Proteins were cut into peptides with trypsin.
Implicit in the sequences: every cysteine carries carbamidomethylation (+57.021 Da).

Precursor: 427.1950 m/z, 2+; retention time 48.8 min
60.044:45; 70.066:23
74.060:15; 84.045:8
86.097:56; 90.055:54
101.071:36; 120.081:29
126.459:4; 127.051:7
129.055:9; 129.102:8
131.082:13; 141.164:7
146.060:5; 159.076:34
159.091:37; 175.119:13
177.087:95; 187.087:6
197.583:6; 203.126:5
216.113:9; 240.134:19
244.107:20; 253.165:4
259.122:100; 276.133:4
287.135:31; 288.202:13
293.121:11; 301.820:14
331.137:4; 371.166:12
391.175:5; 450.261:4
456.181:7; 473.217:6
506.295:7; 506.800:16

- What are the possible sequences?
  TGQFGWSA
Conf.: probable

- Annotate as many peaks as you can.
    60.044 immonium S
  74.060 a1
  84.045 immonium Q-NH3
  90.055 y1
  101.071 immonium Q
  120.081 immonium F
  131.082 a2
  159.076 b2
  159.091 immonium W
  177.087 y2
  287.135 b3
  391.175 internal FGW
  473.217 b5-H2O

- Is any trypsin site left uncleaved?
  No.

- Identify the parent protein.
  Histidine kinase/HSP90-like ATPase domain-containing protein (SMACR_04445, A0A8S8ZWW4), residues 579 to 586.